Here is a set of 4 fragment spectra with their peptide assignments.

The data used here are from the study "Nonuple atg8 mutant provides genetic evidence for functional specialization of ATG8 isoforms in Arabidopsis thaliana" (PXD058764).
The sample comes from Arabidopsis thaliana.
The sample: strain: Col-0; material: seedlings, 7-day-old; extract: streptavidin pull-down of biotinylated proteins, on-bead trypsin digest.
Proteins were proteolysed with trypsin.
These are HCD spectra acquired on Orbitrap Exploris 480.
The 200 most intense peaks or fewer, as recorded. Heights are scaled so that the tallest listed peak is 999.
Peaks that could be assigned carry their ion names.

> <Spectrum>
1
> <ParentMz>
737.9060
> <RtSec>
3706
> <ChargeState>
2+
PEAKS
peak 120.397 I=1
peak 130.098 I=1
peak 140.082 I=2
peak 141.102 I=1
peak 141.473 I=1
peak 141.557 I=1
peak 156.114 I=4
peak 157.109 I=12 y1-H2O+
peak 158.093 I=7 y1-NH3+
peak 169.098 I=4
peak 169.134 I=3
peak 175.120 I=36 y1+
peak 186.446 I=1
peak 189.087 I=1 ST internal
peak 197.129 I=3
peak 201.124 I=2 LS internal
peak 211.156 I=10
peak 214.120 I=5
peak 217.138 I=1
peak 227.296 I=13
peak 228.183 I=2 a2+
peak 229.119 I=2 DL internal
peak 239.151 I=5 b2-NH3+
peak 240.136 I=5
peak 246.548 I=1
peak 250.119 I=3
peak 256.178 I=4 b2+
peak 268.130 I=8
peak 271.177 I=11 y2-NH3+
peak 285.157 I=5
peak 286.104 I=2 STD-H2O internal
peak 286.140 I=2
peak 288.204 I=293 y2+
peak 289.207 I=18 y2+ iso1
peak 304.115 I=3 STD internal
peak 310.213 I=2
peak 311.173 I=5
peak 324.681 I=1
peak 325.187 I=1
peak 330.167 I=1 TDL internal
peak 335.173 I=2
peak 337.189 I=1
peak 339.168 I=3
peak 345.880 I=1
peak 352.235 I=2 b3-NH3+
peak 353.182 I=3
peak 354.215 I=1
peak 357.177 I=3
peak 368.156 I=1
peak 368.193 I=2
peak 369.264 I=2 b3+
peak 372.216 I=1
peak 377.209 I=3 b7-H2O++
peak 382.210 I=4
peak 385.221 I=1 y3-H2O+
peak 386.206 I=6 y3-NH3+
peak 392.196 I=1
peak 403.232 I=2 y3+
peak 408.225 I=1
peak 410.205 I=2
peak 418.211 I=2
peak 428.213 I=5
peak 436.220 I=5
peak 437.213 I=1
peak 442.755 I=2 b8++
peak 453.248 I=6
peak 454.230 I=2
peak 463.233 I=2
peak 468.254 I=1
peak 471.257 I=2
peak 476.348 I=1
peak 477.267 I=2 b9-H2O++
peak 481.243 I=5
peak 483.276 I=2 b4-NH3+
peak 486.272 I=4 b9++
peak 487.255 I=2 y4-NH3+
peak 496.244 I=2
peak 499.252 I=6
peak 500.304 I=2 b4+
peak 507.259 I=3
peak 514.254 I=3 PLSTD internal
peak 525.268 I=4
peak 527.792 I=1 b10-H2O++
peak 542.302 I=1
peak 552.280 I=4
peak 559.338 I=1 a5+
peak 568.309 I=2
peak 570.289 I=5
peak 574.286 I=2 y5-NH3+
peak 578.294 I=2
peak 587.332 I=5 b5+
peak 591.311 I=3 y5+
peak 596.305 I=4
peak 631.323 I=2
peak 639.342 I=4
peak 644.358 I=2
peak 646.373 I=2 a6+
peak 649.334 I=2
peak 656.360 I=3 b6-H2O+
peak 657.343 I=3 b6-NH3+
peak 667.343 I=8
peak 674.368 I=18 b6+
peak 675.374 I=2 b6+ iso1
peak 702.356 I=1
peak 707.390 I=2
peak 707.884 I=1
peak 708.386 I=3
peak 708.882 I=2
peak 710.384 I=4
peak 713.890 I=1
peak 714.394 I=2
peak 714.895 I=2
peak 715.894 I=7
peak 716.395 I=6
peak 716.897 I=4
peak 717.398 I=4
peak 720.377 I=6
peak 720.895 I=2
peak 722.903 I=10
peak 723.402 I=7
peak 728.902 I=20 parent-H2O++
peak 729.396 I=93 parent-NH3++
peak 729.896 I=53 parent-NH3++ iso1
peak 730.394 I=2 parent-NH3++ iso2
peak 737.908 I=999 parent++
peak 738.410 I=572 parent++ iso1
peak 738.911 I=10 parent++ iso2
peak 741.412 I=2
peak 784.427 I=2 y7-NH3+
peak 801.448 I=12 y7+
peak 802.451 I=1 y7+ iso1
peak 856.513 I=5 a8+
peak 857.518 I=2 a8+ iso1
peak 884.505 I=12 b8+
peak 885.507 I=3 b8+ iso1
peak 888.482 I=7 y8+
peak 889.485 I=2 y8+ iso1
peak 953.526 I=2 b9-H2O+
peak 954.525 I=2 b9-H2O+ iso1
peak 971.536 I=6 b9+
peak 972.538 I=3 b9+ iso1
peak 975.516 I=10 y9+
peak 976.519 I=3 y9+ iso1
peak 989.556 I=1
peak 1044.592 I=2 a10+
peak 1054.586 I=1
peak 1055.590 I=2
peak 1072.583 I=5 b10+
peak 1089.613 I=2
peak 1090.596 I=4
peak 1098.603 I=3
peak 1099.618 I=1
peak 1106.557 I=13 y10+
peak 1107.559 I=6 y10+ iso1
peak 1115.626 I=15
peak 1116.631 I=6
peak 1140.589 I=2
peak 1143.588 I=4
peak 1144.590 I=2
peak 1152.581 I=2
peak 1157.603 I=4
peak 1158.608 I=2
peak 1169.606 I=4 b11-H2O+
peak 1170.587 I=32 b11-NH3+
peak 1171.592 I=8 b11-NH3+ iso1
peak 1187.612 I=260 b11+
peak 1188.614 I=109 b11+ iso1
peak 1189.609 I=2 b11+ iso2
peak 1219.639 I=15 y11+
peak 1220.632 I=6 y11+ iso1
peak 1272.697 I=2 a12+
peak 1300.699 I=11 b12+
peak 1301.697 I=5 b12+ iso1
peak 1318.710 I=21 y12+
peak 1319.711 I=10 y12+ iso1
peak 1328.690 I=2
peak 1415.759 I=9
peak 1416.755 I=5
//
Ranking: {"RVIMSSPLSTDLR": "99%"}
PTMs: none
Theoretical neutral mass: 1473.7973 Da
Precursor error: +0.1 ppm
Share of listed intensity explained: 90%
Cleavages seen: 11 of 12
Protein: Large ribosomal subunit protein uL24z (RPL26A, P51414)

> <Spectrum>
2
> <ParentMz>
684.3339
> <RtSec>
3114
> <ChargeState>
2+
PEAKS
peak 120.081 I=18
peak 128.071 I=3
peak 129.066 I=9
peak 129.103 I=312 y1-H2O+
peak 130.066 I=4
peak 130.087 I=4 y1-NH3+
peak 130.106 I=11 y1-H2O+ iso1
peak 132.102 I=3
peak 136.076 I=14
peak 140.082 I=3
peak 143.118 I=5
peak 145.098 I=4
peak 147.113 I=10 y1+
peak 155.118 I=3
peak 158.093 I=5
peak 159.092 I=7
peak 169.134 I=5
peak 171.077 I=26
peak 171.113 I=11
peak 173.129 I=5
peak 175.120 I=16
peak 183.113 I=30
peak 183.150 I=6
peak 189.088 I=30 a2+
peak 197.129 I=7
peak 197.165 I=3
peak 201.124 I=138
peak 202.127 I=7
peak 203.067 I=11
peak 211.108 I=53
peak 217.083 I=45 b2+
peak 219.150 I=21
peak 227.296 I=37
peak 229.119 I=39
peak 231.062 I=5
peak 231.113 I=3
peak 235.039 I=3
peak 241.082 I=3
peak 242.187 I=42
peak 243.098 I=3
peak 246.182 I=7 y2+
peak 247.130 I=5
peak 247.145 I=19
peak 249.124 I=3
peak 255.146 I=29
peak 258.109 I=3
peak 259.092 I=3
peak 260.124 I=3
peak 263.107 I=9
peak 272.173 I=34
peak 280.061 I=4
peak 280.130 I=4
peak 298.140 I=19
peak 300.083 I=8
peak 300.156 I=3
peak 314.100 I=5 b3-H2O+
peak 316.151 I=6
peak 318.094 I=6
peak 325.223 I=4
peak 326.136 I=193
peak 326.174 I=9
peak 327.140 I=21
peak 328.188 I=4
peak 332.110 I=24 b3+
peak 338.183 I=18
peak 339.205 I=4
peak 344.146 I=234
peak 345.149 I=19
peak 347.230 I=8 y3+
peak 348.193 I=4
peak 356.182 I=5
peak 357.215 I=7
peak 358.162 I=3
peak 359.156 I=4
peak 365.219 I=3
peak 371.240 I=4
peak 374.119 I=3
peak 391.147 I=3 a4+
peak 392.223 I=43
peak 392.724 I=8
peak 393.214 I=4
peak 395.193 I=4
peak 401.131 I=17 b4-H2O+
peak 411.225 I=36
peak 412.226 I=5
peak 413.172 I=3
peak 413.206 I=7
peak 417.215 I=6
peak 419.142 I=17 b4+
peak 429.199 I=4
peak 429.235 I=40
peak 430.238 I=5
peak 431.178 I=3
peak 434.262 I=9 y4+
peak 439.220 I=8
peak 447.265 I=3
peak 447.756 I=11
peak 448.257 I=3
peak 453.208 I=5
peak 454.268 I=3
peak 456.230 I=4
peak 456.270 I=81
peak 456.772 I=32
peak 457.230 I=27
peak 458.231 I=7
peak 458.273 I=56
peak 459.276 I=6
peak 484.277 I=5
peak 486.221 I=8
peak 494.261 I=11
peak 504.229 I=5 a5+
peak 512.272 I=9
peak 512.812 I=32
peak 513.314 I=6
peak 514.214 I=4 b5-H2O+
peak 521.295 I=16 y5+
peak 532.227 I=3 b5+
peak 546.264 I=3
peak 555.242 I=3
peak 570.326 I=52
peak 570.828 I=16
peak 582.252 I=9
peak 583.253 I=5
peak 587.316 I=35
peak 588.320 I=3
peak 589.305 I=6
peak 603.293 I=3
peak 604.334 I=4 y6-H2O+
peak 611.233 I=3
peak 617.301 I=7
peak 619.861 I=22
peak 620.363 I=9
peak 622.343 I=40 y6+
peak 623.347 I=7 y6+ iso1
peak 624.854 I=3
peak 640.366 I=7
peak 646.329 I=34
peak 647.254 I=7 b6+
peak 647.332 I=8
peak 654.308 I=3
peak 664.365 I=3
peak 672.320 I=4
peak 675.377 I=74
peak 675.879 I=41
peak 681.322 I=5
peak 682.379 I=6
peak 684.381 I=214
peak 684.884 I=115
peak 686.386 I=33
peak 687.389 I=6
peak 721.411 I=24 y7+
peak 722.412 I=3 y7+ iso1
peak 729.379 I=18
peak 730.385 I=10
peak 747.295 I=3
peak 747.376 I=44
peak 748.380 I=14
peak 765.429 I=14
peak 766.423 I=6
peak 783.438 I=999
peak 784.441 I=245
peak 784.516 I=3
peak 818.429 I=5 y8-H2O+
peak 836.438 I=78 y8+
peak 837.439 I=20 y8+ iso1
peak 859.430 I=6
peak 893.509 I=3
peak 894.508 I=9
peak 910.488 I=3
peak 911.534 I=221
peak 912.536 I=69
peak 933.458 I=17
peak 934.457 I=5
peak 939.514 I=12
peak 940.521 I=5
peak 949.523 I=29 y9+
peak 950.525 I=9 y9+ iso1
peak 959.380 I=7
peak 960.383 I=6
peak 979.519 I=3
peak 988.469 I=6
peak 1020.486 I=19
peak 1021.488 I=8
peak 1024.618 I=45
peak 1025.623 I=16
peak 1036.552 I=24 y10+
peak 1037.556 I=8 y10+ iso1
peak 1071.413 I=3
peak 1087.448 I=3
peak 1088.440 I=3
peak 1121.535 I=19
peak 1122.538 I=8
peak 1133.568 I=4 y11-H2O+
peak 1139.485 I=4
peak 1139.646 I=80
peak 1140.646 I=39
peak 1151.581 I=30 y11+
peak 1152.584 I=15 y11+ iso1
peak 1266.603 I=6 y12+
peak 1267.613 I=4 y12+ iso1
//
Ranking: {"TDDSLDVTSSTVK": "90%"}
PTMs: none
Theoretical neutral mass: 1366.6464 Da
Precursor error: +5.0 ppm
Share of listed intensity explained: 16%
Cleavages seen: 12 of 12

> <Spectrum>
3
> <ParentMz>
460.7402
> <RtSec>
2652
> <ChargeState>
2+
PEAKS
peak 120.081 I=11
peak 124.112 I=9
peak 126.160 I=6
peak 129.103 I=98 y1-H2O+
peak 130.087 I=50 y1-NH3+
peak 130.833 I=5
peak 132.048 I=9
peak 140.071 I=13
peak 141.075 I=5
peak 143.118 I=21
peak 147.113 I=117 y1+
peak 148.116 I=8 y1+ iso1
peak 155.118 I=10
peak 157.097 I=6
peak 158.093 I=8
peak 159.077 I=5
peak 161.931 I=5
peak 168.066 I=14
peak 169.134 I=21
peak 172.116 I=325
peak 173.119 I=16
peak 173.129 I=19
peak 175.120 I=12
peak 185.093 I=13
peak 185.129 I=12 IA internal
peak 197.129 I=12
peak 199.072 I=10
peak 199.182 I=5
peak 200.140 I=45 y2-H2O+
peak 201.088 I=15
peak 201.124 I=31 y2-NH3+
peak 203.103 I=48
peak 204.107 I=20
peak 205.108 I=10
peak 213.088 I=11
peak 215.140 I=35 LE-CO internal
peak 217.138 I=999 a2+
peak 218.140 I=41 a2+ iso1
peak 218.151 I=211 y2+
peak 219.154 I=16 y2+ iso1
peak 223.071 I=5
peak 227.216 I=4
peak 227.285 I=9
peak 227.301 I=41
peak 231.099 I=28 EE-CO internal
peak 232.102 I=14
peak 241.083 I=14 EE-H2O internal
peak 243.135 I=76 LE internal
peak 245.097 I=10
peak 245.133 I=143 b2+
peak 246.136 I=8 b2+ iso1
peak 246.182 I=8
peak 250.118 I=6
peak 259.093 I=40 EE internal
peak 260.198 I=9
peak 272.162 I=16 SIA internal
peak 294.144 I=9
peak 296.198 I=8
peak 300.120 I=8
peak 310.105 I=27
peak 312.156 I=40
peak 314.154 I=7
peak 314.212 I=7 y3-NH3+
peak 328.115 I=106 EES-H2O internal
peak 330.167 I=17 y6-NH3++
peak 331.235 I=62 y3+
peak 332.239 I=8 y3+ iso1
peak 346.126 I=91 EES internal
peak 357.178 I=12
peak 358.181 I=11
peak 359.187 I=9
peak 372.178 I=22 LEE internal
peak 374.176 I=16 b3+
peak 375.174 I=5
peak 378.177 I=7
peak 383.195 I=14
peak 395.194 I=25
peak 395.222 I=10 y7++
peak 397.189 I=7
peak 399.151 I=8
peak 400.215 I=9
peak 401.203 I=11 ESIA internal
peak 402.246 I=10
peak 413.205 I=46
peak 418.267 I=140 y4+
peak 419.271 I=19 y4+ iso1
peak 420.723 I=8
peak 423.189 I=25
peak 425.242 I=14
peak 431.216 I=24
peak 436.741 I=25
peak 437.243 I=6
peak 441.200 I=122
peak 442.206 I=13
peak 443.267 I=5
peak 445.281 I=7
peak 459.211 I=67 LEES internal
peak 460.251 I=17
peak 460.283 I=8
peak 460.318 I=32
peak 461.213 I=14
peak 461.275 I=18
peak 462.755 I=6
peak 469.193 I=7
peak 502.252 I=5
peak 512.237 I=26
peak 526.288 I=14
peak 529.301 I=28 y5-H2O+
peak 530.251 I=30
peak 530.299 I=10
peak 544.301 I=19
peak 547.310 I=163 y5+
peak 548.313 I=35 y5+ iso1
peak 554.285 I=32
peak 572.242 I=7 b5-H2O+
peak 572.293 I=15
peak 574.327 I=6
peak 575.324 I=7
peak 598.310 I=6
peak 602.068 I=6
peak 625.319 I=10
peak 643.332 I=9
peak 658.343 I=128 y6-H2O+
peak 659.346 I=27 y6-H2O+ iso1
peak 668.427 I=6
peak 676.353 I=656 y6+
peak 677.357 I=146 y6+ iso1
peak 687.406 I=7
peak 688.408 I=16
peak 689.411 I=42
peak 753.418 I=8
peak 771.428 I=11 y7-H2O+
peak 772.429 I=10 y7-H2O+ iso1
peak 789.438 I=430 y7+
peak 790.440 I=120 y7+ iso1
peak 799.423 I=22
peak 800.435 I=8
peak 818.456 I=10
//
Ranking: {"MLEESIAK": "99%"}
PTMs: none
Theoretical neutral mass: 919.4685 Da
Precursor error: -2.8 ppm
Share of listed intensity explained: 72%
Cleavages seen: 7 of 7

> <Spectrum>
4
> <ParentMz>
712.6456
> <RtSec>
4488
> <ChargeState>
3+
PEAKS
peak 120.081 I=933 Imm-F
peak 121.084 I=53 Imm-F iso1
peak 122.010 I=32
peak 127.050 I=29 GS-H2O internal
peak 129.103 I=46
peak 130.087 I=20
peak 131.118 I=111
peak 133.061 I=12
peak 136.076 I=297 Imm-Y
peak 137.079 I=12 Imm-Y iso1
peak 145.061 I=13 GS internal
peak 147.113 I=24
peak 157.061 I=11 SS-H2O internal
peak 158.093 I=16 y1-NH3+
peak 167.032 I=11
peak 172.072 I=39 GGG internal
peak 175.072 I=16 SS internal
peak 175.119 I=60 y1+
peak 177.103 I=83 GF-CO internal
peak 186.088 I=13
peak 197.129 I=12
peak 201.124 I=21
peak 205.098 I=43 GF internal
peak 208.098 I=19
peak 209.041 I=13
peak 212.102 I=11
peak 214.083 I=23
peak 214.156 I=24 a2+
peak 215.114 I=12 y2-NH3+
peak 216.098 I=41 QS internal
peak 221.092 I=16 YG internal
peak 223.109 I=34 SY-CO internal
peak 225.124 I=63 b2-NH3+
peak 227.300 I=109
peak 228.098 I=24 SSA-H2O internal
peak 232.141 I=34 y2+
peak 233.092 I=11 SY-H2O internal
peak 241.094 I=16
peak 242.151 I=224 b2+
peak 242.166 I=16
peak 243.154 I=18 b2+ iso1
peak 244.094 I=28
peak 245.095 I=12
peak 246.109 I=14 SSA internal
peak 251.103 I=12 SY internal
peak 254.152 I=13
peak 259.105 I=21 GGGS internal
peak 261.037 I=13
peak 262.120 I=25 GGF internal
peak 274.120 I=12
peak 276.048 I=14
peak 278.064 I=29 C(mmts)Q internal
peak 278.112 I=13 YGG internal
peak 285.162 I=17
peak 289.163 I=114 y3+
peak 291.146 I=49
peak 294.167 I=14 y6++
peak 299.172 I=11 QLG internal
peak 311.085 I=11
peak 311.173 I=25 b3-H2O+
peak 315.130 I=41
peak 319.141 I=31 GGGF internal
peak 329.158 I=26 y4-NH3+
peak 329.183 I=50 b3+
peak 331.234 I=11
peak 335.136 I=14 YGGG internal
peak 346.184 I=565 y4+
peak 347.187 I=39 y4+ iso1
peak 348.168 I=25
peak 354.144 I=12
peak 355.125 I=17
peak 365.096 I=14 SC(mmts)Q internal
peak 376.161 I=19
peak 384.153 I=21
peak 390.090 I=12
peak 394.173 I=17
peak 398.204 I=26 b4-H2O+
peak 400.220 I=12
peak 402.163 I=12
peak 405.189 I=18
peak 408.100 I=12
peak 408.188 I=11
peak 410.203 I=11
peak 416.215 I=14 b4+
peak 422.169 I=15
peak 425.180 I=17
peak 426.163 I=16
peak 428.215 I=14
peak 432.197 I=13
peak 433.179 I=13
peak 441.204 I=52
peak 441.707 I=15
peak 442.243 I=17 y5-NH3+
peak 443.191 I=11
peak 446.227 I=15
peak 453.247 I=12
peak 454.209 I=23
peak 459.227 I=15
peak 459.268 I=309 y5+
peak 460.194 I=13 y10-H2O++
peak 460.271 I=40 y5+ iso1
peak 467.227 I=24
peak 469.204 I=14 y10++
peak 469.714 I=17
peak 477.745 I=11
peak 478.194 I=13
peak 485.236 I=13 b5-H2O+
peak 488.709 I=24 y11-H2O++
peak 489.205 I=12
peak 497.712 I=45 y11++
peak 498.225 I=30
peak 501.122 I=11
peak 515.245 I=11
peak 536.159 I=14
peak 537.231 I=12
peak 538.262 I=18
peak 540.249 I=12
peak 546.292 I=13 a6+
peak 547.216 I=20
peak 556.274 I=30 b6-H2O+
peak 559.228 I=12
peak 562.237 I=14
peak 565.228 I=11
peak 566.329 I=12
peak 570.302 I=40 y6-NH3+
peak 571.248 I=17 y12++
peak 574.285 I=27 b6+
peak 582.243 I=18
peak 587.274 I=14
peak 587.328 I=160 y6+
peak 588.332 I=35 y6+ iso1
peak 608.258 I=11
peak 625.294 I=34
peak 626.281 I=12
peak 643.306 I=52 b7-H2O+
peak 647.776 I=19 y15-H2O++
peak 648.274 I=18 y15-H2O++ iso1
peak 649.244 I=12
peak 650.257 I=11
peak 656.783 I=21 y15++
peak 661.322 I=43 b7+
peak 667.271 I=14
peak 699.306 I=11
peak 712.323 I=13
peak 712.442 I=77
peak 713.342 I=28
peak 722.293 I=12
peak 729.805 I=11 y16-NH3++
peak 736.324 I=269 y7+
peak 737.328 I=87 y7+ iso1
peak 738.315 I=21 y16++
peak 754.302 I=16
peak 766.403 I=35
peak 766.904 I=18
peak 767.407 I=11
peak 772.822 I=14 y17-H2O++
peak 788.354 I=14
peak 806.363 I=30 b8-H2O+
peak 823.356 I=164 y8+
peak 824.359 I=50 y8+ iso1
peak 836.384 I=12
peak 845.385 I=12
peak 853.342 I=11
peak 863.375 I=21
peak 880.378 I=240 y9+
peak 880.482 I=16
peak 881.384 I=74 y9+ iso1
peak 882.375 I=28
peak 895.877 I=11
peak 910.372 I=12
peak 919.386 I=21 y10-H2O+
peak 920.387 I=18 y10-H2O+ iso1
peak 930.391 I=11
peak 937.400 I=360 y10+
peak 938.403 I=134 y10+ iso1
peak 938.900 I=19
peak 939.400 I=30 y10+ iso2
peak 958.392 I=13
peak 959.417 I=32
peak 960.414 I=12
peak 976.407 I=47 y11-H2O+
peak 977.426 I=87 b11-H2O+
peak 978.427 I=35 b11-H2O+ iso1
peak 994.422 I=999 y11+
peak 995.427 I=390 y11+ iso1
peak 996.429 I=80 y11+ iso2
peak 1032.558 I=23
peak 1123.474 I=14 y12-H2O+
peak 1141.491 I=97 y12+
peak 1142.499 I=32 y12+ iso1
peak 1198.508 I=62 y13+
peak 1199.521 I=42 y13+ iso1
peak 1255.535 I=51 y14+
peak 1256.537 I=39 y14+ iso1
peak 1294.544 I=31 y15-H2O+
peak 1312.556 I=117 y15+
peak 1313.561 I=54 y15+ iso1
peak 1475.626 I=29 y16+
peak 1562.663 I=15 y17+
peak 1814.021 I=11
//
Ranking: {"LQSSSASYGGGFGGGSC(mmts)QLGGGR": "99%"}
PTMs: methylthio (MMTS) blocking on C17
Theoretical neutral mass: 2134.9160 Da
Precursor error: -0.5 ppm
Share of listed intensity explained: 80%
Cleavages seen: 20 of 22